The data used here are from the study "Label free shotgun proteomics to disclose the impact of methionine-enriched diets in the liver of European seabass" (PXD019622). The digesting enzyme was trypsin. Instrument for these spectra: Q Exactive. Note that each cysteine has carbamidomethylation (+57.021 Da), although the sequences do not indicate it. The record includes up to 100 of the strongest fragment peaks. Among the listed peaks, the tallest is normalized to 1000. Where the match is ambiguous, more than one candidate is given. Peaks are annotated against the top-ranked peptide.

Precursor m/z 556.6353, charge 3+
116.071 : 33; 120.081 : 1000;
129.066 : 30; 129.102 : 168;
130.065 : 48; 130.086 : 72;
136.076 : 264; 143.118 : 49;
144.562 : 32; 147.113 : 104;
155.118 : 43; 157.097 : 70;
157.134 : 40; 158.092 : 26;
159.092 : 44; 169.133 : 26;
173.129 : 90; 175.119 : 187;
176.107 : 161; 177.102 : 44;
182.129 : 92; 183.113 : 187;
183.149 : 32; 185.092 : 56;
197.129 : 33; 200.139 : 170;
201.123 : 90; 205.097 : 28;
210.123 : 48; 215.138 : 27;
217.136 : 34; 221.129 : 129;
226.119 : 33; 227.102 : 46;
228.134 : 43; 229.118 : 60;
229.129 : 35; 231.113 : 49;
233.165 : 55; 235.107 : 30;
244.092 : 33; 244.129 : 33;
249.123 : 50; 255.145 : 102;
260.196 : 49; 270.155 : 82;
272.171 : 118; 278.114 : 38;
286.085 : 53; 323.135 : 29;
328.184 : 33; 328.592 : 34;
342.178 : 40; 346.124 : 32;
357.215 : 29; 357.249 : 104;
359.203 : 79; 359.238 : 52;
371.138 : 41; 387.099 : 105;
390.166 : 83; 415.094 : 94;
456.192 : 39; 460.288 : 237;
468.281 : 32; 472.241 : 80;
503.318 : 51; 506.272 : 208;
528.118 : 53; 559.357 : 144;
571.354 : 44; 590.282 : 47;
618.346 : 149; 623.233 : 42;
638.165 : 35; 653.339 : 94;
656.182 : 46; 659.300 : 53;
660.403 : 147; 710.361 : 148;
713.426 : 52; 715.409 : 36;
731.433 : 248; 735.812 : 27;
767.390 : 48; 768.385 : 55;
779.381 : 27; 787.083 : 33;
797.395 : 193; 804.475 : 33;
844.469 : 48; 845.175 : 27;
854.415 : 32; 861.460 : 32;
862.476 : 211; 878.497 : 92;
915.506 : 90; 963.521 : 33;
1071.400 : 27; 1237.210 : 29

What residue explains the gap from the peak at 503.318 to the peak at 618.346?
gap=115.028; residue=aspartate (D); residue mass=115.027

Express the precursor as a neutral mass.
(m/z − 1.00728) × 3 = 1666.884 Da.

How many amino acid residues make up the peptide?
It has 14 residues.

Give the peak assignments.
147.113 y1 +K, 260.196 y2 +L, 503.318 y4 +DK, 618.346 y5 +D, 731.433 y6 +I, 878.497 y7 +F, 185.092 b2 +SP, 590.282 b5 +EYL, 129.102 y1-18, 130.086 y1-17, 357.215 y6-18^2, 659.300 b6-18, 157.097 a2, 390.166 internal-PEY, 472.241 internal-IDDK, 120.081 immonium F, 136.076 immonium Y

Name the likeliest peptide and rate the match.
  SPEYLSLFIDDKLK (very high, 99%)

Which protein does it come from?
Cullin family profile domain-containing protein (cul3b, A0A8P4GNB2), residues 383 to 396 (shared; other genes: 1).

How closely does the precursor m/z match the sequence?
Against the calculated m/z of 556.6345, the error is +1.4 ppm.